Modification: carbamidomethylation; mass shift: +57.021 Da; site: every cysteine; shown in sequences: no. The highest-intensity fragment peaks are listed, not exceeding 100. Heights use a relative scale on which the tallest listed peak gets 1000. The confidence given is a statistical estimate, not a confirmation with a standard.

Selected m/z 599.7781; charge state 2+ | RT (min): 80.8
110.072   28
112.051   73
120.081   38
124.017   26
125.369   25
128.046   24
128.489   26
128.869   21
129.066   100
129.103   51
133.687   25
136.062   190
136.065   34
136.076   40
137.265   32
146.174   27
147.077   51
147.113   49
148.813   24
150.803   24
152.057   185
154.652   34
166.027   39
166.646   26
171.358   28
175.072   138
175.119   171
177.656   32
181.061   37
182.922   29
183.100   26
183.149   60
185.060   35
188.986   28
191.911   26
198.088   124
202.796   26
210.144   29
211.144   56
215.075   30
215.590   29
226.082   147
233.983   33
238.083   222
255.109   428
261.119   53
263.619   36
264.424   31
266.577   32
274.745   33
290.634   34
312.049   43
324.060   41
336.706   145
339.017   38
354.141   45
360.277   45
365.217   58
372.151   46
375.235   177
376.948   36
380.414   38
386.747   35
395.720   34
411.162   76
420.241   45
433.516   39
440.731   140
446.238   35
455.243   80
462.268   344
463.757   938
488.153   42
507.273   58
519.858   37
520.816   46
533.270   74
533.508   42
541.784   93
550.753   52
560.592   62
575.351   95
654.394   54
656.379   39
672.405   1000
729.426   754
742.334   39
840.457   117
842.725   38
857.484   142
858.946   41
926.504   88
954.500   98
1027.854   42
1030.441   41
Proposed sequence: SSS(ph)QGPLSSIR
P(correct): 99%
Runners-up: nothing close
Modified residues: phosphorylation on S3
Elemental formula: C45H80N15O21P
Calculated mass: 1197.5391 Da
Precursor mass error: +2.1 ppm
Matched intensity: 53%
Peak labels:
y_1: 175.119
y_3: 375.235
y_4: 462.268
y_5: 575.351
y_6: 672.405
y_6(2+): 336.706
y_7: 729.426
y_7(2+): 365.217
y_8: 857.484
b_2: 175.072
y_6-H2O: 654.394
y_8-NH3: 840.457
y_8-H2O(2+): 420.241
y_9-H3PO4: 926.504
y_9-H3PO4(2+): 463.757
y_10-H3PO4(2+): 507.273
b_3-H2O: 324.060
b_4-H3PO4: 372.151
a_2: 147.077
int. PL-CO: 183.149
int. PL: 211.144

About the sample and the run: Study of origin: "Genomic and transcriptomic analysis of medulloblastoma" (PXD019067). Taxonomy: Mus musculus. Proteolysis was carried out with trypsin. Analysis was carried out on LTQ Orbitrap Elite.